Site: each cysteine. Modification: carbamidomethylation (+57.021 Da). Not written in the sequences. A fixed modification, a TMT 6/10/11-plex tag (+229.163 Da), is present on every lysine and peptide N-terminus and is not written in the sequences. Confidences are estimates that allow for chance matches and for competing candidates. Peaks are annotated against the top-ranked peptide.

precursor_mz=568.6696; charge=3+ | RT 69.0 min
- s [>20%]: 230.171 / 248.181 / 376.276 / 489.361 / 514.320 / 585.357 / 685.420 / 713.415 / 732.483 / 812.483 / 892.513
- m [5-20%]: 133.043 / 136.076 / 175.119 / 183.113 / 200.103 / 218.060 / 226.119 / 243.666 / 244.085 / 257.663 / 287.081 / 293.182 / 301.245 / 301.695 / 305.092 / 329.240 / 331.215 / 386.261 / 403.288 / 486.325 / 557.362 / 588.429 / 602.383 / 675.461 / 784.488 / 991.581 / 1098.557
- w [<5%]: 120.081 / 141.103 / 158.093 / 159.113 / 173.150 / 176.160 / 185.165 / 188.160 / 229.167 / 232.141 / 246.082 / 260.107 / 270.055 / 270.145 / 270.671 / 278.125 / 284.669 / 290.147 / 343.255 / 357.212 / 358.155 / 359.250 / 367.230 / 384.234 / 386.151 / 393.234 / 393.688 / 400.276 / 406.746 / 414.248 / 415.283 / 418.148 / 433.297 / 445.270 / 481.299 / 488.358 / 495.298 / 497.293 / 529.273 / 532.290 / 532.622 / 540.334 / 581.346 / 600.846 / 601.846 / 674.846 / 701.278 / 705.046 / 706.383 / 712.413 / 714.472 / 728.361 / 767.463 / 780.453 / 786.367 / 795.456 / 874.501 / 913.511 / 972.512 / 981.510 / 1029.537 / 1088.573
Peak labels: {"y1 +K": 376.276, "y2 +L": 489.361, "y3 +V": 588.429, "y4 +S": 675.461, "y5 +G": 732.483, "y6 +C": 892.513, "y7 +V": 991.581, "b1 +V": 329.240, "b2 +G": 386.261, "b3 +Q": 514.320, "b4 +A": 585.357, "b5 +Q": 713.415, "b6 +V": 812.483, "b7 +C": 972.512, "b8 +G": 1029.537, "y1-NH3": 359.250, "y5-H2O": 714.472, "y6-H2O": 874.501, "b3-NH3": 497.293, "b6-NH3": 795.456, "b9-H2O": 1098.557, "a1": 301.245, "a3": 486.325, "a4": 557.362, "a5": 685.420, "a6": 784.488, "int. QA": 200.103, "int. CG": 218.060, "int. VC": 260.107, "int. CGS-H2O": 287.081, "int. CGS": 305.092, "int. GSVL": 357.212, "C(cam) immonium": 133.043, "tag ion": 230.171}
Peptide matches:
1. VGQAQVCGSVLK (firm, 99%)
Chemical formula: C68[13C]8H132N18[15N]2O21S
Calculated mass: 1702.9806 Da
Error: +3.8 ppm
Share of listed intensity explained: 70%
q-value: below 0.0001
Protein match: Syntaphilin (Snph, Q80U23)
Position in protein: 332-343
Observed mass: 1702.987 Da
Residues whose order the peaks leave open: none

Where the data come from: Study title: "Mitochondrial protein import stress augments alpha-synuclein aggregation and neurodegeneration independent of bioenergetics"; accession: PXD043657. Sample: Mus musculus. Recorded for this sample: material: spinal cord, Triton X-100 insoluble fraction; extract: 0.5% Triton X-100 insoluble fraction. Proteins were cut into peptides with trypsin. The instrument was Orbitrap Fusion Lumos.